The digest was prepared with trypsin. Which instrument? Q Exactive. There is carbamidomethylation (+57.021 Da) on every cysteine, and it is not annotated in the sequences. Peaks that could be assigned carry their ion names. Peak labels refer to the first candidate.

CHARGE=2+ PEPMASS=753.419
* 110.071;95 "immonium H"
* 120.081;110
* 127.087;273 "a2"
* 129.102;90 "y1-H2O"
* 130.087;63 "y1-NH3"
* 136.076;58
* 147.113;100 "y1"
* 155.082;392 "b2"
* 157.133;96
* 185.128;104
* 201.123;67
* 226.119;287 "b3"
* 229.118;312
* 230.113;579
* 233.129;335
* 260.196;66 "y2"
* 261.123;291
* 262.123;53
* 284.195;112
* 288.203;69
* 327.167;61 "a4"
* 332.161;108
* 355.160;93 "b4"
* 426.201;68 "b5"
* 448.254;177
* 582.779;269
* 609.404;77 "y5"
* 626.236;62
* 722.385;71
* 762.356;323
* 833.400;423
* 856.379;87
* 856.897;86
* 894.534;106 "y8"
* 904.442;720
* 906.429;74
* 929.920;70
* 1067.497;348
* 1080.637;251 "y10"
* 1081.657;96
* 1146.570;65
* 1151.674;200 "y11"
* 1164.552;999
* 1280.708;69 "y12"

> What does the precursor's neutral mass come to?
First m/z − 1.00728, then × 2: 1504.823 Da.

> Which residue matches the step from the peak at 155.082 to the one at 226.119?
For a gap of 71.037, the match is alanine (A), with residue mass 71.037.

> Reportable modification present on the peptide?
None.

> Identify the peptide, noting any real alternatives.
{"GPAEASVDAVHLVLK": "secure"}
Likely interfering peptide: IDIPYAASEEELR/2 at m/z 753.38, with 229.118 = b2; 288.203 = y2; 762.356 = y6; 833.400 = y7; 1067.497 = y9; 1164.552 = y10